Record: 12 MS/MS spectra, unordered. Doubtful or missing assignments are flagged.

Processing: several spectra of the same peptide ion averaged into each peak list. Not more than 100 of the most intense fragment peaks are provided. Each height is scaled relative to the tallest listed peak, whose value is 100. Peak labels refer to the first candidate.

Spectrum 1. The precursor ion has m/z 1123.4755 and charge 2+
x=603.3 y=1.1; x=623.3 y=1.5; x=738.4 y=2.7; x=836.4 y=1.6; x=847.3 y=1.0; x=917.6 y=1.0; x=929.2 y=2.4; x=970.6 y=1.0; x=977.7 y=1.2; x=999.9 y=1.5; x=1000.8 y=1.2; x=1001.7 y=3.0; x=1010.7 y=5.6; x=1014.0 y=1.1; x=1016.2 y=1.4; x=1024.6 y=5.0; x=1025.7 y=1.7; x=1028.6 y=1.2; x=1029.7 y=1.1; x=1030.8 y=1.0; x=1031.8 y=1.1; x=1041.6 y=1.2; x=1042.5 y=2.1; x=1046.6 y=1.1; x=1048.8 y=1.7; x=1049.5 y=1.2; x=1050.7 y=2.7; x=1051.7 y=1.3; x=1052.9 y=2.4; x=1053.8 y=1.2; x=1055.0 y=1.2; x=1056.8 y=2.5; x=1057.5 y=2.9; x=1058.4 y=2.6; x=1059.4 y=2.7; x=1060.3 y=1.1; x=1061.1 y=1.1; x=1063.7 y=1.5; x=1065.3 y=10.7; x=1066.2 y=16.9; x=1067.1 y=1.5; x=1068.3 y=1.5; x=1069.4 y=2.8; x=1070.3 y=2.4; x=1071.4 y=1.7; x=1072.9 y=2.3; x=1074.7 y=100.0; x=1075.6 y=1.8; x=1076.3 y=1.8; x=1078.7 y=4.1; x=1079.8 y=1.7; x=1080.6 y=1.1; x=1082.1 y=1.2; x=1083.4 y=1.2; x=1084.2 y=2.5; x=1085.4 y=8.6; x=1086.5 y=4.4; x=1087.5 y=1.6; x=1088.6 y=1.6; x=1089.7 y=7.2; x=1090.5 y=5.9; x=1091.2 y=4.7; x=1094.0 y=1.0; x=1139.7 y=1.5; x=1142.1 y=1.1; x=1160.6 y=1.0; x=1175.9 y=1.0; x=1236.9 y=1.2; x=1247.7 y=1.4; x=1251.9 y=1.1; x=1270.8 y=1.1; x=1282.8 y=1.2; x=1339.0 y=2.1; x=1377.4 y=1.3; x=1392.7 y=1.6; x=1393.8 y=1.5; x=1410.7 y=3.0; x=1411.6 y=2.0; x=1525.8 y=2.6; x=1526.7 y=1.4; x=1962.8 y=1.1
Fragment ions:
623.3 b5-H3PO4
738.4 b6-H3PO4
929.2 y15-H3PO4²⁺
1001.7 b16-H3PO4²⁺
1010.7 y16-H3PO4²⁺
1059.4 y16²⁺
1069.4 b8-NH3
1070.3 b8-NH3 isotope
1074.7 parent-H3PO4²⁺
1410.7 y11
1411.6 y11 isotope
1525.8 y12
1526.7 y12 isotope
Interpretation: KYYS(+79.97)VDYSNENNEYIHK (confidence 0.99)
Formula: C97H137N24O36P
Stretches of unproven order: Y2-V5, Y7-K17

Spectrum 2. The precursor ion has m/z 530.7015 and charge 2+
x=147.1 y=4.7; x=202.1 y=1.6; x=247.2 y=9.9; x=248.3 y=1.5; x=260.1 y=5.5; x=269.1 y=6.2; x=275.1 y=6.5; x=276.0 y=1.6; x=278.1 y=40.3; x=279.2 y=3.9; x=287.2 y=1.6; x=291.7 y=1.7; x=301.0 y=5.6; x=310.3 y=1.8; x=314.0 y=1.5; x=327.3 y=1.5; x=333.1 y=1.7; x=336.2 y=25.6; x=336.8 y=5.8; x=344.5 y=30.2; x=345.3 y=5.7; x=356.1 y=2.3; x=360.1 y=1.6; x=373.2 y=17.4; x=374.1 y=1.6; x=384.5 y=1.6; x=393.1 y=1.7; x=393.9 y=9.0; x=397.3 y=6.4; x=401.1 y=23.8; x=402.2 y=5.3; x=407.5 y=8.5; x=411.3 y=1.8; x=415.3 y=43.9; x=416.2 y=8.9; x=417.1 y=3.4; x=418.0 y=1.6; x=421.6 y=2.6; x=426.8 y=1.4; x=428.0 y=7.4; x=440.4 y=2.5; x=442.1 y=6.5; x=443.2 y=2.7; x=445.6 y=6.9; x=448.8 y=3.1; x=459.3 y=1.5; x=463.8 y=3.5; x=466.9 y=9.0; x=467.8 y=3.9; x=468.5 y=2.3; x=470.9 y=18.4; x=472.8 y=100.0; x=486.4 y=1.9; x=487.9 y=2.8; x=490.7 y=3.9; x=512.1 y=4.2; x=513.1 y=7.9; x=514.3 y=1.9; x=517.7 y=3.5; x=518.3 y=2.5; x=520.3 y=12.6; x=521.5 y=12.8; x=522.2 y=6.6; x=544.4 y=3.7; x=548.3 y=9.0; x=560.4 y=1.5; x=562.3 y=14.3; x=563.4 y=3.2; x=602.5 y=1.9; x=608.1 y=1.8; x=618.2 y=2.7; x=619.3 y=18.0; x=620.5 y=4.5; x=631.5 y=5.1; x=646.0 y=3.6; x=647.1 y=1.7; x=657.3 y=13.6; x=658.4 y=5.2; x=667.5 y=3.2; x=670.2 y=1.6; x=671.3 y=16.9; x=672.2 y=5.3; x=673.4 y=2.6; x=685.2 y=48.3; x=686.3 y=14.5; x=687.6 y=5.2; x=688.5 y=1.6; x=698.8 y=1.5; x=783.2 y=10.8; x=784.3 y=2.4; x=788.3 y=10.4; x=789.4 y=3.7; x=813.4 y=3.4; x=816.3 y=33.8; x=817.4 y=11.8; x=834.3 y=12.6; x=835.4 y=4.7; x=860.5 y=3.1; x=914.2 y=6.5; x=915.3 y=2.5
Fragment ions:
147.1 y1
247.2 a2
260.1 y2-H2O
275.1 b2
278.1 y2
393.9 y6²⁺
401.1 b4-H3PO4
402.2 b4-H3PO4 isotope
415.3 y3
416.2 y3 isotope
442.1 b3
521.5 parent-H2O²⁺
548.3 b5-H3PO4
562.3 y4
563.4 y4 isotope
618.2 a5
619.3 y5
620.5 y5 isotope
685.2 b6-H3PO4
686.3 b6-H3PO4 isotope
783.2 b6
784.3 b6 isotope
816.3 b7-H3PO4
817.4 b7-H3PO4 isotope
Interpretation: Q(-17.03)YS(+79.97)GFHMK (confidence 0.99)
Formula: C45H62N11O15PS
Stretches of unproven order: Q1-Y2

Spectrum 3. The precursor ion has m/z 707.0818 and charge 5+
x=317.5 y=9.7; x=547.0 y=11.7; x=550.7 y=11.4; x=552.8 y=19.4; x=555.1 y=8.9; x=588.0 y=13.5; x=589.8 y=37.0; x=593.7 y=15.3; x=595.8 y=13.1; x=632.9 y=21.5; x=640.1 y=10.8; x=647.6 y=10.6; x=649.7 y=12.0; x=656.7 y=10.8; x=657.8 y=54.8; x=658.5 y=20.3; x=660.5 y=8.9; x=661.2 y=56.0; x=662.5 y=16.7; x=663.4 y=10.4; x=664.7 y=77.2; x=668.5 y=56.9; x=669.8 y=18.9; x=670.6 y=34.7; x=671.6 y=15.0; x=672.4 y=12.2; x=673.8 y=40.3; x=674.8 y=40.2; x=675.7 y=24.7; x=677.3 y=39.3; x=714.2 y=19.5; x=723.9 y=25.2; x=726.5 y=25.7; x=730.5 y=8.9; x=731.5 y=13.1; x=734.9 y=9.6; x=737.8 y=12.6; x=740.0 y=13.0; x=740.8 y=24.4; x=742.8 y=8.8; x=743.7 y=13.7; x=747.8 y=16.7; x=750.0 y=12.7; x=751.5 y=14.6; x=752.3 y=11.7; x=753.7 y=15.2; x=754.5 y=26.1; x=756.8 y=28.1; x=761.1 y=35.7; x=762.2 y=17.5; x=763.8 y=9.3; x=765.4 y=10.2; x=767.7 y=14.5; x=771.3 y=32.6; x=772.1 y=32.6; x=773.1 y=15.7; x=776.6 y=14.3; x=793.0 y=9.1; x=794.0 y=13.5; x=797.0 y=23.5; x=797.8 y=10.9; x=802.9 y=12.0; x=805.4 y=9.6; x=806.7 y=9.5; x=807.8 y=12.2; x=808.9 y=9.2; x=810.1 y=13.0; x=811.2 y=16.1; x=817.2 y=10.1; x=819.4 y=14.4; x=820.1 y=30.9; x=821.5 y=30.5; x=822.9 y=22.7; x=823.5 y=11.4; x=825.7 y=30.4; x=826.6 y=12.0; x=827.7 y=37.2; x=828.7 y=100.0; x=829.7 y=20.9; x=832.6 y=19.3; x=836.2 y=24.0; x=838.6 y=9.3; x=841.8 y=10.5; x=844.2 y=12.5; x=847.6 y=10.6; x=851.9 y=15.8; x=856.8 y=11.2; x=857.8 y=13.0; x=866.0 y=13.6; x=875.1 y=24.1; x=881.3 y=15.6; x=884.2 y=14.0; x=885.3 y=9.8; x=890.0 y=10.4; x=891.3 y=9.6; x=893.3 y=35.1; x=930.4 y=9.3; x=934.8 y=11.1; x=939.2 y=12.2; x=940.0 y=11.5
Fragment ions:
661.2 b6-H3PO4
677.3 y16³⁺
761.1 b13-H3PO4²⁺
825.7 b14-H3PO4²⁺
893.3 y14²⁺
Interpretation: KYGS(+79.97)NENLHVNS(+79.97)DEENDSYYHKDYHGEK (confidence 0.55); KYGS(+79.97)NENLHVNSDEENDS(+79.97)YYHKDYHGEK (confidence 0.10); KYGSNENLHVNS(+79.97)DEENDS(+79.97)YYHKDYHGEK (confidence 0.05); KY(+79.97)GS(+79.97)NENLHVNSDEENDSYYHKDYHGEK (confidence 0.05); other (confidence 0.25)
Positional isomers that this scan does not fully resolve.

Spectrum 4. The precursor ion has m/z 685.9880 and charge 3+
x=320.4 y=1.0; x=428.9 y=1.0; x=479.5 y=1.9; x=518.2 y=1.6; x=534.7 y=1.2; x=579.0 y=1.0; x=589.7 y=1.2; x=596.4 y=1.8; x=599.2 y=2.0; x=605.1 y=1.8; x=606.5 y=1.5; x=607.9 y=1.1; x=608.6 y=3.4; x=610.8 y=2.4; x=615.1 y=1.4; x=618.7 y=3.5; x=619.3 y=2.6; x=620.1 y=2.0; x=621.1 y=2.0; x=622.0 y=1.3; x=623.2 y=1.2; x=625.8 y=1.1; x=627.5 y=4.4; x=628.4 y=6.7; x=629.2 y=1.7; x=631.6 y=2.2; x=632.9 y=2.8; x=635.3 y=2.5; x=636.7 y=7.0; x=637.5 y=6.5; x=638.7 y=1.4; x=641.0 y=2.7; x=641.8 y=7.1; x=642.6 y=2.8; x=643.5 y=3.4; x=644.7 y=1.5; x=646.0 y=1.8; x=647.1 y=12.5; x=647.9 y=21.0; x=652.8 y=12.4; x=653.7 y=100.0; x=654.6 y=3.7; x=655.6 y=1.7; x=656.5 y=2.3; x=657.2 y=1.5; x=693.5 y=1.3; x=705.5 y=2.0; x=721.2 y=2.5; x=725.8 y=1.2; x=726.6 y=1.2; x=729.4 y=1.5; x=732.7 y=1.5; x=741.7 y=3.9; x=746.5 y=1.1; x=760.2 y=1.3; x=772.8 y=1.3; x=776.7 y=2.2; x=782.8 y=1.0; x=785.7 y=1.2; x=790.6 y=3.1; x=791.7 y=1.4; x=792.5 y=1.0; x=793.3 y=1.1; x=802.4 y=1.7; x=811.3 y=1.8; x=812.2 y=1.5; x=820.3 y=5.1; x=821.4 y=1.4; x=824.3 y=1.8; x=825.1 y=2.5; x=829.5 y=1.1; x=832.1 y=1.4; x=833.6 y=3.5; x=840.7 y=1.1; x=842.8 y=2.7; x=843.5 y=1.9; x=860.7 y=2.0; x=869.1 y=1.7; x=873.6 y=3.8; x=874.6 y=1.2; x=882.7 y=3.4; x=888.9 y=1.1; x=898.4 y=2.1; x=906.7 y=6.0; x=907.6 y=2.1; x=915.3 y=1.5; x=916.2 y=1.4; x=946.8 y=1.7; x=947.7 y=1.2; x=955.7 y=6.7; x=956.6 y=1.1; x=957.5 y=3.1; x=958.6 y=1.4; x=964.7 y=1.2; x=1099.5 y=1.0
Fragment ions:
627.5 b10-H3PO4²⁺
653.7 parent-H3PO4³⁺
721.2 y12²⁺
741.7 b12-H3PO4²⁺
906.7 b15-H3PO4²⁺
957.5 y8
958.6 y8 isotope
Interpretation: YRS(+79.97)ELNQQHDVETTKK (confidence 0.98)
Formula: C83H135N26O33P
Stretches of unproven order: Y1-E4, L5-Q8, H9-K16

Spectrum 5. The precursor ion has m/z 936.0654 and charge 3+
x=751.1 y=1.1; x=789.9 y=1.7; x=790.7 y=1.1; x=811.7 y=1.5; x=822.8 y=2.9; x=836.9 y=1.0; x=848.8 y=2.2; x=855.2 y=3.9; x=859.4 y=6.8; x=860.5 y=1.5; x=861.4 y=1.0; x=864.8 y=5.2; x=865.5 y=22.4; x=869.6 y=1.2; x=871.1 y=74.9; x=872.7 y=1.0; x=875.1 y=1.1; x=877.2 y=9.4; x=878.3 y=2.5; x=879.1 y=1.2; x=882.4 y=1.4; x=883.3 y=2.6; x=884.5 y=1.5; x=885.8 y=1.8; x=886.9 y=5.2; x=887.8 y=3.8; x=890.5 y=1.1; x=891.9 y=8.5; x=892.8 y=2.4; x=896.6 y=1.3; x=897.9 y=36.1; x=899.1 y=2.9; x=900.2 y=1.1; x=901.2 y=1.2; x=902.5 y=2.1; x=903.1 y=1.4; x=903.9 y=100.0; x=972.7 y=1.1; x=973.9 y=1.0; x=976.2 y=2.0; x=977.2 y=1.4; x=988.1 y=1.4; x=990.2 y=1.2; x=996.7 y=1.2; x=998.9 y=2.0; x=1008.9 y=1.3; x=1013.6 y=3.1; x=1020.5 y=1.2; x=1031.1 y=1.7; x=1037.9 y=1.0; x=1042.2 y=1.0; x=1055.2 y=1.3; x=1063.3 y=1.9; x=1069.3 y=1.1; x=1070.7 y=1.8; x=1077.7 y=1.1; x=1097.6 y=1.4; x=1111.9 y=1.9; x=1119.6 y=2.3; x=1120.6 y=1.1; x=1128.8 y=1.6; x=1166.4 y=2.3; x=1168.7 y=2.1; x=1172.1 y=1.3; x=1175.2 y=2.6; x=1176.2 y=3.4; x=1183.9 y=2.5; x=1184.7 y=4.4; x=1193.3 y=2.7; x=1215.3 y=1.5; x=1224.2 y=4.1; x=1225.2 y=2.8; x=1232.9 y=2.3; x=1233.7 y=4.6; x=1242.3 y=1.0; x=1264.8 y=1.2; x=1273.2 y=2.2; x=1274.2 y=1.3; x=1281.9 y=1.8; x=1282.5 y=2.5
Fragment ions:
865.5 y22-H3PO4³⁺
903.9 parent-H3PO4³⁺
1013.6 y9
1119.6 b19-H3PO4²⁺
1176.2 y20-H3PO4²⁺
Interpretation: NENKNENES(+79.97)S(+79.97)KEDDEKGLDKVPK (confidence 0.90)
Formula: C107H178N32O52P2
Stretches of unproven order: N1-D14, E15-K23

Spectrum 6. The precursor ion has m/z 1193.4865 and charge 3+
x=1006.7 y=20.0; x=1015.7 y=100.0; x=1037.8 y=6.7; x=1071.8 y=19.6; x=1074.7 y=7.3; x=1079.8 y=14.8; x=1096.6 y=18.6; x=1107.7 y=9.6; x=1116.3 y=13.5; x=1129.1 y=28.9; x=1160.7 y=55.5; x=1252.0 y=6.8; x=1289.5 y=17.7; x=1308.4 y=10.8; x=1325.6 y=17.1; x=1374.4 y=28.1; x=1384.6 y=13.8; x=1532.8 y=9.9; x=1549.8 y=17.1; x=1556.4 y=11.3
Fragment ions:
1015.7 y18²⁺
1071.8 y10-H3PO4
1096.6 y20-H3PO4²⁺
1160.7 parent-H3PO4³⁺
1289.5 b13
1374.4 y24²⁺
1384.6 b14-H2O
1549.8 b15
Interpretation: AAGGDDDDDNDIDLFGDDDDNTKDS(+79.97)ASNLLLEK (confidence 0.25); AAGGDDDDDNDIDLFGDDDDNTKDSAS(+79.97)NLLLEK (confidence 0.25); AAGGDDDDDNDIDLFGDDDDNT(+79.97)KDSASNLLLEK (confidence 0.10); other (confidence 0.40)
Positional isomers that this scan does not fully resolve.

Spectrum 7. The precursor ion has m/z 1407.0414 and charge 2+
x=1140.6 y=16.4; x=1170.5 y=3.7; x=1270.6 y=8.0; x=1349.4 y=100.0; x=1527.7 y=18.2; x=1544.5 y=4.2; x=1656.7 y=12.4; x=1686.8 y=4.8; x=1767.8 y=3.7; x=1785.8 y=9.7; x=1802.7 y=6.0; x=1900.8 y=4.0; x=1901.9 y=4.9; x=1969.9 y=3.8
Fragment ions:
1140.6 y9
1527.7 y12
1544.5 b13
1656.7 y13
1767.8 y14-H2O
1785.8 y14
1802.7 b15
1900.8 y15
1901.9 y15 isotope
1969.9 y16-H2O
Interpretation: EGMEVLS(+79.97)SDEEEEEEYEEDNTLK (confidence 0.50); EGMEVLSS(+79.97)DEEEEEEYEEDNTLK (confidence 0.40)
Positional isomers that this scan does not fully resolve.

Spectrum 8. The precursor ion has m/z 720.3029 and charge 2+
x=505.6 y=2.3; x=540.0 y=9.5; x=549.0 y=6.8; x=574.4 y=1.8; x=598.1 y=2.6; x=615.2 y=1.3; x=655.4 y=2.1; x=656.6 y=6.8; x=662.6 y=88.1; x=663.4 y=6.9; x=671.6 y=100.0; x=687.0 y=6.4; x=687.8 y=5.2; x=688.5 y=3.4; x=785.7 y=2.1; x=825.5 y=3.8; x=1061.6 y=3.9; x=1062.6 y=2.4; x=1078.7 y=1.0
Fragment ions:
505.6 y9-H3PO4²⁺
549.0 y10-H3PO4²⁺
574.4 y5
615.2 b5
671.6 parent-H3PO4²⁺
688.5 y6
825.5 y7
Interpretation: MNSS(+79.97)DHNLNSLK (confidence 0.50); MNS(+79.97)SDHNLNSLK (confidence 0.40)
Positional isomers that this scan does not fully resolve.

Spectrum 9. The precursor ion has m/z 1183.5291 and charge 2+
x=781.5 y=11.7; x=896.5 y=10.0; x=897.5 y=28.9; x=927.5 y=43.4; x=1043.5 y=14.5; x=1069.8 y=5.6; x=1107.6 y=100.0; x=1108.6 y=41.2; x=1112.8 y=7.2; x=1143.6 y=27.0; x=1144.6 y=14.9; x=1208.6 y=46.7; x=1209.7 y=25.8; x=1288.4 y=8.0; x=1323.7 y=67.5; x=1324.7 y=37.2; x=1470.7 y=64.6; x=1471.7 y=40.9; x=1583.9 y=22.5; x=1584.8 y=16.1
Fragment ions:
896.5 b7
897.5 y7
1043.5 b8
1107.6 y9
1108.6 y9 isotope
1208.6 y10
1209.7 y10 isotope
1323.7 y11
1324.7 y11 isotope
1470.7 y12
1471.7 y12 isotope
1583.9 y13
1584.8 y13 isotope
Interpretation: LT(+79.97)TEEELFDTPLSFEEVMR (confidence 0.50); LTT(+79.97)EEELFDTPLSFEEVMR (confidence 0.40)
Positional isomers that this scan does not fully resolve.

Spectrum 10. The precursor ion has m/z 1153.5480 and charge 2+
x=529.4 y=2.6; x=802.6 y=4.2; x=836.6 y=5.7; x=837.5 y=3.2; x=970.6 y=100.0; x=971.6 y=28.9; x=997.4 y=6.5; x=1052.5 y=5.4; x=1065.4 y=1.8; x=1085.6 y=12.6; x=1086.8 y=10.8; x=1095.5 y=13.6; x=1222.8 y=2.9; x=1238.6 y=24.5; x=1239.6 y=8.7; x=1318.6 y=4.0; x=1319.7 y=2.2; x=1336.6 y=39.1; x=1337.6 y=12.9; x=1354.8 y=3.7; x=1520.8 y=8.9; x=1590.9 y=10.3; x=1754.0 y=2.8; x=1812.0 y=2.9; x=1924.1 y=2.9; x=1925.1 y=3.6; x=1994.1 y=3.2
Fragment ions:
529.4 y4
802.6 y6
836.6 b8-H3PO4
837.5 b8-H3PO4 isotope
970.6 y8
971.6 y8 isotope
1052.5 b10-H3PO4
1085.6 y9
1086.8 y9 isotope
1238.6 b12-H3PO4
1239.6 b12-H3PO4 isotope
1318.6 b12-H2O
1336.6 b12
1337.6 b12 isotope
1354.8 y12-H2O
1590.9 y14
1754.0 y15
1924.1 y17
1925.1 y17 isotope
1994.1 y18-NH3
Interpretation: S(+79.97)KSLGYAFSEADPAC(+57.02)IQLIR (confidence 0.45); SKS(+79.97)LGYAFSEADPAC(+57.02)IQLIR (confidence 0.40)
Positional isomers that this scan does not fully resolve.

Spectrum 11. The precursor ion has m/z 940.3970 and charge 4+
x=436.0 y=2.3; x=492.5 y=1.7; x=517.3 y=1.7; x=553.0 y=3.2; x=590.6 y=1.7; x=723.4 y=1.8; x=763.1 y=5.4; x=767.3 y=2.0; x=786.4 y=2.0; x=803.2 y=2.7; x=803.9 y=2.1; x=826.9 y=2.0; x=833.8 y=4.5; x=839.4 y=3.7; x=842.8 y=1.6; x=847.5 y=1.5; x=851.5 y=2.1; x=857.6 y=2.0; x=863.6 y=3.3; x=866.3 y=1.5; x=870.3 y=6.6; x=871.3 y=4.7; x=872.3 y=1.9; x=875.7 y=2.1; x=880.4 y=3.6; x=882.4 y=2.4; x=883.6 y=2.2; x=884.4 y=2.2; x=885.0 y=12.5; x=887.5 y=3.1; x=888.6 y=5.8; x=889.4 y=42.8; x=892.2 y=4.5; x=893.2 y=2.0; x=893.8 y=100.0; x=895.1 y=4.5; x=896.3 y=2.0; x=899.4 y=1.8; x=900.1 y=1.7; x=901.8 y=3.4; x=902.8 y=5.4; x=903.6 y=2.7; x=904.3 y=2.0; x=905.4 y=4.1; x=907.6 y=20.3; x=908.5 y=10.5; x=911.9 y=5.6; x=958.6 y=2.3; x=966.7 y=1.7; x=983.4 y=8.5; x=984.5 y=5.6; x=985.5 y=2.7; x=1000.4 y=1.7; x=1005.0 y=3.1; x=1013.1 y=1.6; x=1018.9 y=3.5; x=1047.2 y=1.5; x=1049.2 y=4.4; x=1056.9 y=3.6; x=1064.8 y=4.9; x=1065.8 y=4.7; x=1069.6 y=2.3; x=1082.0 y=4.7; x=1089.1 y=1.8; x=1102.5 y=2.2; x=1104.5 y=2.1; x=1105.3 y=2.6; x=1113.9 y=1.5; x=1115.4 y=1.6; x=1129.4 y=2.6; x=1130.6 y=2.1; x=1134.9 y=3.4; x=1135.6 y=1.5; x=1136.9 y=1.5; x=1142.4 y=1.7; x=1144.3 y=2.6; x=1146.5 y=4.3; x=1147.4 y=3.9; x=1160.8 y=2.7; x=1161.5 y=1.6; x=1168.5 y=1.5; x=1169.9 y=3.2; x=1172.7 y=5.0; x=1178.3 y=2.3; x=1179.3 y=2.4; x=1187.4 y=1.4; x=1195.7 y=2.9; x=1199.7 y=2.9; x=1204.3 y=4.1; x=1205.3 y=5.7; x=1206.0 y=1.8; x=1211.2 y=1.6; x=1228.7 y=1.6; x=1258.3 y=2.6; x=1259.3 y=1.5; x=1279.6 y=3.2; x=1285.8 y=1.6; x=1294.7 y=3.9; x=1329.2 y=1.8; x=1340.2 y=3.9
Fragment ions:
870.3 b7
871.3 b7 isotope
885.0 y16²⁺
889.4 y7
893.8 y24-H3PO4³⁺
983.4 b8
984.5 b8 isotope
1104.5 y10
1146.5 b9
1147.4 b9 isotope
Interpretation: (+42.01)-SNNHNNFIYC(+57.02)S(+79.97)GTEDDHVNNAETGGKEDEKLK (confidence 0.65); (+42.01)-SNNHNNFIYC(+57.02)SGT(+79.97)EDDHVNNAETGGKEDEKLK (confidence 0.30)
Positional isomers that this scan does not fully resolve.

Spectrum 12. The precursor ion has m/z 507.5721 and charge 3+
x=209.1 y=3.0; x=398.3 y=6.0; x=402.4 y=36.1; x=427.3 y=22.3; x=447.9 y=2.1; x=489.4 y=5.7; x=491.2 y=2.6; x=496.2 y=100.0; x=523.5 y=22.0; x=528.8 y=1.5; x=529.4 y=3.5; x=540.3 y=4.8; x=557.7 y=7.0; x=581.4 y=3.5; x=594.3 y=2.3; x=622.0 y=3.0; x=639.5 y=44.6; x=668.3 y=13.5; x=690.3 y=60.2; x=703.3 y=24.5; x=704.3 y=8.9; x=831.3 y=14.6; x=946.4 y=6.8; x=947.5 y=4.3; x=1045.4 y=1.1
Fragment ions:
427.3 y7²⁺
523.5 b9²⁺
529.4 y9²⁺
557.7 y10²⁺
594.3 b5-NH3
639.5 y11²⁺
668.3 b6
690.3 y6
703.3 y12²⁺
831.3 b7
946.4 b8
947.5 b8 isotope
1045.4 b9
Interpretation: DKYGFGYDVNTNK (confidence 0.99)
Formula: C68H97N17O23
Stretches of unproven order: F5-G6, N10-K13

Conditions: Organism(s): Plasmodium falciparum. Fragment ions were generated by CID. Fragment m/z values are accurate only to about 0.5.